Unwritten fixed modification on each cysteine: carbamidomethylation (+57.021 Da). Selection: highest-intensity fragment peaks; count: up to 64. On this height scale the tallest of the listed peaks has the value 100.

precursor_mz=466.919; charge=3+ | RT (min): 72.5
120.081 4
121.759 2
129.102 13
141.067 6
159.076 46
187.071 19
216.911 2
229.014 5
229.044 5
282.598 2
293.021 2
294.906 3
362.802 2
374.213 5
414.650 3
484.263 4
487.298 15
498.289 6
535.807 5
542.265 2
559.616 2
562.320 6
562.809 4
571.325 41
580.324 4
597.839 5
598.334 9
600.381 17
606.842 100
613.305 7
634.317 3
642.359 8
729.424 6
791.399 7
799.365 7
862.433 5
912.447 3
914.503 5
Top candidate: DAAARNAELLRQA, 0.99
Mods: none
Molecular formula: C57H99N21O20
Monoisotopic mass: 1397.7375 Da
Backbone bonds with an ion: 9 of 12
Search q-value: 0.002
Protein match: Glial fibrillary acidic protein (GFAP, P14136)
Taxon: Homo sapiens
Peptide ends: one end was not made by the enzyme
Stretches of unproven order: N6-A7, R11-A13
Fragment ions:
374.21,y3 +RQA
487.30,y4 +L
600.38,y5 +L
729.42,y6 +E
914.50,y8 +NA
535.81,y9^2+ +R
571.33,y10^2+ +A
606.84,y11^2+ +A
642.36,y12^2+ +A
187.07,b2 +DA
799.37,b8
912.45,b9 +L
562.32,y10-18^2+
562.81,y10-17^2+
597.84,y11-18^2+
598.33,y11-17^2+
159.08,a2

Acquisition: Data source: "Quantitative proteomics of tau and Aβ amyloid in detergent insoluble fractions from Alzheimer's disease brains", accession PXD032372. The sample comes from Homo sapiens. Sample conditions: material: frontal cortex; clinical group: Alzheimer's disease. The proteins were cleaved with Lys-N. Setup: Orbitrap Eclipse, HCD.